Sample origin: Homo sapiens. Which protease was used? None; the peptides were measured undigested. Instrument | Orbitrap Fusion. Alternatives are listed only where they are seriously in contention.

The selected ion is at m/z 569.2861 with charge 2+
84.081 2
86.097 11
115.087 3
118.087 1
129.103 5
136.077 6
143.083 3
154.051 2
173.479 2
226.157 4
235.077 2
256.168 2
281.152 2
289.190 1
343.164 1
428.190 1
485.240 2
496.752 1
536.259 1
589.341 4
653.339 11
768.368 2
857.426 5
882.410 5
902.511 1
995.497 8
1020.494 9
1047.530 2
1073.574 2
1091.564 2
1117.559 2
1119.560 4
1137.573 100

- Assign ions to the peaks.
  y1 +V = 118.09, y2 +Y = 281.15, y3 +M[Oxidation] = 428.19, y5 +PK = 653.34, y6 +D = 768.37, y7 +N = 882.41, y8 +L = 995.50, b2 +AA = 143.08, b3 +L = 256.17, b5 +ND = 485.24, b8 +PKM[Oxidation] = 857.43, b9 +Y = 1020.49, y5-CH4SO = 589.34, a2 = 115.09, precursor = 1137.57, internal LND = 343.16, internal PKM[Oxidation]Y = 536.26, immonium K-NH3 = 84.08, immonium L/I = 86.10, immonium Y = 136.08

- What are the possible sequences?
  AALNDPKM[Oxidation]YV (confidence 99%)